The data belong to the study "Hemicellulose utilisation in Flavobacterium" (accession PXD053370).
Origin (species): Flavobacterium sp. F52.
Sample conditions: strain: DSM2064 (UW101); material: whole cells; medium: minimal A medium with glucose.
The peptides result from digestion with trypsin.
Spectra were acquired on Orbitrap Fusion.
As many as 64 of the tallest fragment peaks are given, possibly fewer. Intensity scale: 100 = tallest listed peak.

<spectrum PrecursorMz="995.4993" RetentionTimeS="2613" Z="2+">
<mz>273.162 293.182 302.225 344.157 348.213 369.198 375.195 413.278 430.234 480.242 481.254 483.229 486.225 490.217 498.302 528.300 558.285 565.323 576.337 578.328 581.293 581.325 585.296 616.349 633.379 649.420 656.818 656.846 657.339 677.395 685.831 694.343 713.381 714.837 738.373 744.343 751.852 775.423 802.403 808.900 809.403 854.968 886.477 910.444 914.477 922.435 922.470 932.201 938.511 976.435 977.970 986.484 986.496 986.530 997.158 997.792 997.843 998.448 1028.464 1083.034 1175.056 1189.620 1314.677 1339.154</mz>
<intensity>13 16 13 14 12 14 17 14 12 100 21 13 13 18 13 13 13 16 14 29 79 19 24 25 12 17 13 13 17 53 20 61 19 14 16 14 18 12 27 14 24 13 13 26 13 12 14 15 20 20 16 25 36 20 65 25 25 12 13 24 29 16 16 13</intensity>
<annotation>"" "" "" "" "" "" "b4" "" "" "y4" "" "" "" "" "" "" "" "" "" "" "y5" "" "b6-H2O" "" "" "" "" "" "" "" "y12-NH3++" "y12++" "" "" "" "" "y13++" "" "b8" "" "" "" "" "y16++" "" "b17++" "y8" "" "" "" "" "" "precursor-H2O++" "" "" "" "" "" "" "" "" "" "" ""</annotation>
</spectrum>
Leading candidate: GLGFLDQAEHDLITFEGK
Confidence: very likely, 90%
Modified residues: none | Elemental formula: C90H136N22O29 | Monoisotopic mass: 1988.9844 Da | Bond coverage: 9 of 17 | Stretches of unproven order: G1-L2, G3-F4, Q7-A8, E9-H10, D11-I13, F15-G17